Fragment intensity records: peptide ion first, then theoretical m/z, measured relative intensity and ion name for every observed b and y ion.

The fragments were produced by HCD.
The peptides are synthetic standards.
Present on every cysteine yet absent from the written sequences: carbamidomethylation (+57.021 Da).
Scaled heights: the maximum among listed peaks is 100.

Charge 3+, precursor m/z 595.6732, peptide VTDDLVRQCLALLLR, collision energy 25
201.123,18.0 (b2)
288.203,1.0 (y2)
316.150,1.0 (b3)
401.287,3.0 (y3)
431.177,3.0 (b4)
514.371,6.0 (y4)
544.261,7.0 (b5)
571.845,12.0 (y9++)
585.408,12.0 (y5)
600.806,3.0 (b10++)
621.379,16.0 (y10++)
636.324,2.0 (b11++)
643.330,2.0 (b6)
677.921,8.0 (y11++)
698.492,4.0 (y6)
735.435,15.0 (y12++)
792.948,100.0 (y13++)
843.472,56.0 (y14++)
858.523,2.0 (y7)
1087.520,1.0 (b9)

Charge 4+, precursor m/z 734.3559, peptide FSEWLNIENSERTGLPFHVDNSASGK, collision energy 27
147.113,6.2 (y1)
235.108,25.0 (b2)
291.166,3.1 (y3)
364.150,21.9 (b3)
457.720,12.5 (y9++)
550.230,12.5 (b4)
563.278,6.2 (y6)
579.781,28.1 (y11++)
639.313,15.6 (y18+++)
663.314,6.2 (b5)
678.305,12.5 (y7)
682.328,40.6 (y19+++)
715.357,3.1 (y14++)
720.022,28.1 (y20+++)
753.039,6.2 (b19+++)
758.037,100.0 (y21+++)
777.374,15.6 (y8)
795.731,93.8 (y22+++)
857.758,56.2 (y23+++)
890.441,3.1 (b7)
900.772,28.1 (y24+++)
901.445,37.5 (y17++)
914.433,6.2 (y9)
929.783,21.9 (y25+++)
930.104,31.2 (b25+++)
958.466,9.4 (y18++)
1022.988,18.8 (y19++)
1079.521,6.2 (b18++)
1136.551,15.6 (y21++)
1158.554,6.2 (y11)
1193.093,6.2 (y22++)

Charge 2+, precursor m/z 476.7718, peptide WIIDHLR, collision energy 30
175.119,12.0 (y1)
288.203,4.0 (y2)
300.171,14.0 (b2)
327.190,6.0 (y5++)
383.732,5.0 (y6++)
425.262,34.0 (y3)
540.289,23.0 (y4)
653.373,100.0 (y5)
766.457,25.0 (y6)

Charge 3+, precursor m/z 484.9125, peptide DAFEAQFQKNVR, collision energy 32
175.119,20.0 (y1)
187.071,32.0 (b2)
258.666,2.0 (y4++)
274.187,9.0 (y2)
322.696,2.0 (y5++)
334.140,4.0 (b3)
388.230,30.0 (y3)
396.230,19.0 (y6++)
460.259,19.0 (y7++)
495.778,100.0 (y8++)
516.325,44.0 (y4)
560.299,70.0 (y9++)
633.833,62.0 (y10++)
644.384,54.0 (y5)
669.352,3.0 (y11++)
791.452,97.0 (y6)
919.511,25.0 (y7)
990.548,31.0 (y8)
1119.591,3.0 (y9)